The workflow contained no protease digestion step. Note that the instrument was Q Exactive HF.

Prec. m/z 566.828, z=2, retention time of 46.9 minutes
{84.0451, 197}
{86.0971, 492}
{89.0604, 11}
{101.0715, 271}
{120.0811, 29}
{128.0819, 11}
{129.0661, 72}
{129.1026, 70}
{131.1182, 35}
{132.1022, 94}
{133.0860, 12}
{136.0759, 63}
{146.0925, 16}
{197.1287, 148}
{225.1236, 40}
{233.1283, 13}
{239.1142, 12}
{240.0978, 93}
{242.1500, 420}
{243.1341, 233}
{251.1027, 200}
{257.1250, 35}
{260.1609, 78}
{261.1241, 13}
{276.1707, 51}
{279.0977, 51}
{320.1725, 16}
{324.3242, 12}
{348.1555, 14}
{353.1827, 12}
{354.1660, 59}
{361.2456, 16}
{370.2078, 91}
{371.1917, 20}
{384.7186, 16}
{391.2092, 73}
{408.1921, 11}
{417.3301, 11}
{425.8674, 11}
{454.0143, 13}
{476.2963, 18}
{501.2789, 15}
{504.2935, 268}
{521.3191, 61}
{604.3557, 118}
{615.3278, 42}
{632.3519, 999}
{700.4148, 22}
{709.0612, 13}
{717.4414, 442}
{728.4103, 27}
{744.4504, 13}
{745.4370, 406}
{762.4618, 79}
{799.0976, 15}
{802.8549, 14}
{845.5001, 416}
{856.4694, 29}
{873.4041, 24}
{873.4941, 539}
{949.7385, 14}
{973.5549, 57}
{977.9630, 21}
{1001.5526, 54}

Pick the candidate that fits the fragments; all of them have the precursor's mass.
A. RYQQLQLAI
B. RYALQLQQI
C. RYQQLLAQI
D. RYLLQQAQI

Select B (RYALQLQQI).

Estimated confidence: very strong
Peak annotations:
- b5+, 632.3519
- b7+, 873.4941
- immonium L/I, 86.0971
- a6+, 717.4414
- y2-H2O+, 242.1500
- a7+, 845.5001
- b6+, 745.4370
- immonium Q, 101.0715
- b4+, 504.2935
- y2-NH3+, 243.1341
- immonium Q-NH3, 84.0451
- a5+, 604.3557
- y1+, 132.1022
- y3-H2O+, 370.2078
- y2+, 260.1609
- b3+, 391.2092
- immonium Y, 136.0759
- a8+, 973.5549
- b8+, 1001.5526
- b5-NH3+, 615.3278
- internal QQ, 257.1250
- b7-NH3+, 856.4694
- b6-NH3+, 728.4103
- y3-NH3+, 371.1917
- a4+, 476.2963
- b2+, 320.1725
- b8++, 501.2789